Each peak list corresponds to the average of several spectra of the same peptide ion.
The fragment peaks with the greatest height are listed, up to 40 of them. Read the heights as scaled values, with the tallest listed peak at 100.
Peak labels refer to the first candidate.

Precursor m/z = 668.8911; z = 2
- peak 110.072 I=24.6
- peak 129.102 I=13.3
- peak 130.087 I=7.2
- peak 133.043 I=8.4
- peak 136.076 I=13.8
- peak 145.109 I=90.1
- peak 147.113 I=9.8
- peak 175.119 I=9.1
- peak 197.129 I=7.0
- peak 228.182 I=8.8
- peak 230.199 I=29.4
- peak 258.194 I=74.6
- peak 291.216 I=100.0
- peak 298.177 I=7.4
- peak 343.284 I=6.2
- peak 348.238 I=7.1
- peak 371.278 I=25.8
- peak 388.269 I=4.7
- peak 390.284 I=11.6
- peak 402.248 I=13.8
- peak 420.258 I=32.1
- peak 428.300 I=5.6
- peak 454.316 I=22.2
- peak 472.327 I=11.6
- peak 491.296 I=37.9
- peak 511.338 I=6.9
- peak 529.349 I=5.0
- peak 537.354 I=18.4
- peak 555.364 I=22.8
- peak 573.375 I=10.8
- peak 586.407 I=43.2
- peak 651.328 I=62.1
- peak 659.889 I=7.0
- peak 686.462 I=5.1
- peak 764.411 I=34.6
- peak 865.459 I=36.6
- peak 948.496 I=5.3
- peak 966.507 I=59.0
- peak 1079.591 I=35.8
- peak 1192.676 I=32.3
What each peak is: y1 291.22, cleaved tag 145.11, b1 258.19, y4 651.33, y7 966.51, y3 491.30, y6 865.46, y8 1079.59, y5 764.41, y2 420.26, a1 230.20, b2 371.28, b4-18 555.36, b3-18 454.32, y2-18 402.25, b3 472.33, b4 573.38, C(cam) immonium 133.04, parent-18^2 659.89, a2 343.28, y7-18 948.50, b5 686.46
Putative peptide: [iTRAQ4plex]-LITTLC[Carbamidomethyl]AEK[iTRAQ4plex]
Probability: 99%
Chemical formula: C53[13C]6H105N13[15N]2O17S
Monoisotopic mass: 1335.7676 Da
Matched intensity: 76%
Protein's organism: Plasmodium falciparum
Order taken from the database: none

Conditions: The origin of the sample is Plasmodium falciparum. Precursor fragmentation: HCD.